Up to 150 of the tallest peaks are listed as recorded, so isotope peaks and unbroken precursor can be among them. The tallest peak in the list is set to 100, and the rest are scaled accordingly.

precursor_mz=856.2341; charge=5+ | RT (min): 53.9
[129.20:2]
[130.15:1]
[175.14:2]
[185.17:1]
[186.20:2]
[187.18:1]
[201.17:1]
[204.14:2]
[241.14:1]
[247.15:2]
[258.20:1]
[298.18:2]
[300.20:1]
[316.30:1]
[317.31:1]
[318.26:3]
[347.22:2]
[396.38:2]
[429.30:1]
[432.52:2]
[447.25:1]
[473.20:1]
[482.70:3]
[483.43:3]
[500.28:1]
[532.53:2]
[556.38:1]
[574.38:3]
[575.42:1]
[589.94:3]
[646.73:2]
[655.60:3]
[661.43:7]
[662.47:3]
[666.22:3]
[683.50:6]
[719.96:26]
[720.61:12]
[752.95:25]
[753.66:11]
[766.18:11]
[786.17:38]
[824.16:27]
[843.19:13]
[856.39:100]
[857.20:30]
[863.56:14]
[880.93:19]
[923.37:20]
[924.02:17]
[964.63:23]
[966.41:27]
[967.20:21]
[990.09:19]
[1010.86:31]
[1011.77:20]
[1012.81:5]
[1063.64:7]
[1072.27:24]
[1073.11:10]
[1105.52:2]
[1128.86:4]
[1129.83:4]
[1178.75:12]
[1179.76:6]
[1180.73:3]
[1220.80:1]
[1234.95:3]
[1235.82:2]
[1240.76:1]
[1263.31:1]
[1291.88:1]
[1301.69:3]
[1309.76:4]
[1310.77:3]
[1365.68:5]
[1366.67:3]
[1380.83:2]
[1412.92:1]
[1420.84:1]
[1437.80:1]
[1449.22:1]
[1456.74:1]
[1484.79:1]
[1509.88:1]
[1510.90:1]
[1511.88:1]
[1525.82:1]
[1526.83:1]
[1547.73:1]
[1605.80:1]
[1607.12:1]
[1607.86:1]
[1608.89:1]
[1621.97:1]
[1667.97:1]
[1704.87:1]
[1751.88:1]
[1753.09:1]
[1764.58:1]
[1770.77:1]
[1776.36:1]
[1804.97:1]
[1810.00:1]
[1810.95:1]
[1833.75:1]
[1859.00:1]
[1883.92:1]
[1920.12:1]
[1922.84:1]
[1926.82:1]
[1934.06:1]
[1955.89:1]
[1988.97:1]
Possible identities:
* TFRTERPVNSAALSPNYDHVVLGGGQEAMDVTTTSTRIGK picked at isotope +1: likely, 80%
Measured neutral mass: 4276.134 Da (M+1 peak)
Ion assignments:
204.14 → y2
317.31 → y3
574.38 → y5
661.43 → y6
863.56 → y8
432.52 → y8++
964.63 → y9
482.70 → y9++
1063.64 → y10
532.53 → y10++
1178.75 → y11
589.94 → y11++
1309.76 → y12
655.60 → y12++
1380.83 → y13
318.26 → b5++
396.38 → b6++
766.18 → b14++
1128.86 → b20++
752.95 → b20+++
786.17 → b21+++
1263.31 → b23++
1291.88 → b24++
880.93 → b25+++
923.37 → b26+++
966.41 → b27+++
990.09 → b28+++
1072.27 → b30+++
129.20 → y1-H2O
186.20 → y2-H2O
300.20 → y3-NH3
556.38 → y5-H2O
1010.86 → y20++ or b18++
575.42 → y5 isotope
662.47 → y6 isotope
1179.76 → y11 isotope
1310.77 → y12 isotope

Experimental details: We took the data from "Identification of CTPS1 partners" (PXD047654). The sample comes from Homo sapiens. Recorded for this sample: strain: HEK293T; material: cells; extract: GFP-Trap immunoprecipitate, on-bead tryptic digest. The enzyme used for digestion was trypsin. Precursors were fragmented using HCD; instrument: Orbitrap Fusion. The fragment scans are low resolution (about ±0.5 m/z).